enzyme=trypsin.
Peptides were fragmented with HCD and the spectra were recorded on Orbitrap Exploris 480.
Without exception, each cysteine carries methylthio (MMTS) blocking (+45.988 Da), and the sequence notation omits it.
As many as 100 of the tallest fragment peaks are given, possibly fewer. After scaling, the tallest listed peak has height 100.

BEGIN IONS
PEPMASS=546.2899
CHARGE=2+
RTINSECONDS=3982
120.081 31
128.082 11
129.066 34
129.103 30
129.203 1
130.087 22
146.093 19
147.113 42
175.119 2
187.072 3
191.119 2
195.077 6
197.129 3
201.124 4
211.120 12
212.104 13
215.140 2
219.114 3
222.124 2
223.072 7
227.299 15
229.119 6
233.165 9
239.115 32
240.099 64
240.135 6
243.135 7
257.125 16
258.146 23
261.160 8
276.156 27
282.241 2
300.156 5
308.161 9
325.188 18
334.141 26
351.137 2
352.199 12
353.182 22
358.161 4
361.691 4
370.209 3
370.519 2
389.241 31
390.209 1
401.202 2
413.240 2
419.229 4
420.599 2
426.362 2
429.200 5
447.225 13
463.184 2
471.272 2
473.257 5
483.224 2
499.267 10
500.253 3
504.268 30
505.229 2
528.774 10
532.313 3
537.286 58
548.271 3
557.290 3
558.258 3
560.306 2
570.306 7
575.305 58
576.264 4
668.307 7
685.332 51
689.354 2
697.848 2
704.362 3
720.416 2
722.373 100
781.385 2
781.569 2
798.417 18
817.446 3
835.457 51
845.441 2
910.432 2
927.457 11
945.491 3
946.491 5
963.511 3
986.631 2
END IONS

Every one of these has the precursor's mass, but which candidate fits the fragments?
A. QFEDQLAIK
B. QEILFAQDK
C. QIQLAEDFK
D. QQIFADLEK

(D)

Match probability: 99%
Marked peaks:
722.373: y6+
240.099: b2-NH3+
575.305: y5+
537.286: parent-H2O++
835.457: y7+
685.332: b6-H2O+
147.113: y1+
239.115: b2-H2O+
389.241: y3+
120.081: F immonium
504.268: y4+
129.103: y1-H2O+
276.156: y2+
334.141: internal FAD
258.146: y2-H2O+
353.182: b3-NH3+
130.087: y1-NH3+
798.417: b7-H2O+
257.125: b2+
447.225: internal IFAD
352.199: b3-H2O+
927.457: b8-H2O+
499.267: b4-H2O+
233.165: internal IF-CO
261.160: internal IF
570.306: b5-H2O+
243.135: internal LE
229.119: internal DL
473.257: y8-H2O++
429.200: internal ADLE
946.491: y8-NH3+
300.156: internal ADL
201.124: internal DL-CO
358.161: internal DLE
361.691: y6++
500.253: b4-NH3+
219.114: internal FA
704.362: y6-H2O+
557.290: y5-H2O+
187.072: internal AD
963.511: y8+
370.209: b3+
817.446: y7-H2O+
215.140: internal LE-CO
191.119: internal FA-CO